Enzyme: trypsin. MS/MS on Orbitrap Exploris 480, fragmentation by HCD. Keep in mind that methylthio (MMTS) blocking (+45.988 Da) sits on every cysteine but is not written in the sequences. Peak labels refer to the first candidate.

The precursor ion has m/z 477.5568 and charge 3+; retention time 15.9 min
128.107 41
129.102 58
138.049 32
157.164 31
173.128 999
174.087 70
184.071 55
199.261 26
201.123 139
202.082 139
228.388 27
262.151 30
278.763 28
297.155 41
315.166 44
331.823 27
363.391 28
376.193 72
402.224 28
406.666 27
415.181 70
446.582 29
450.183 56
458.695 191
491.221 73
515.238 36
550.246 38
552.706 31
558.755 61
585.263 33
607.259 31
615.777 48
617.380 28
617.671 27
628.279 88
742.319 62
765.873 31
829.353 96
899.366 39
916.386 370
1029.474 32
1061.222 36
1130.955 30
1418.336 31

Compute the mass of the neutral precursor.
Neutral mass = 3 × (m/z − 1.00728) = 1429.649 Da.

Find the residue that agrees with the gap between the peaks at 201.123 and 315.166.
The observed gap, 114.043, agrees with the residue mass of asparagine (N), 114.043.

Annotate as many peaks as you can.
173.128 a2, 174.087 int NS-CO, 184.071 int NS-H2O, 201.123 b2, 202.082 int NS, 262.151 y2, 297.155 b3-H2O, 315.166 b3, 376.193 y3, 406.666 y7-NH3^2, 415.181 y7^2, 450.183 y8-NH3^2, 458.695 y8^2, 491.221 y4, 515.238 y9^2, 550.246 y10-NH3^2, 558.755 y10^2, 585.263 b11^2, 607.259 y11-NH3^2, 615.777 y11^2, 628.279 y5, 742.319 y6, 829.353 y7, 899.366 y8-NH3, 916.386 y8, 1029.474 y9

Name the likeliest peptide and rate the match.
1. TVNSISSNHDNSR 99%

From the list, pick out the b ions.
b2, b3 and b11.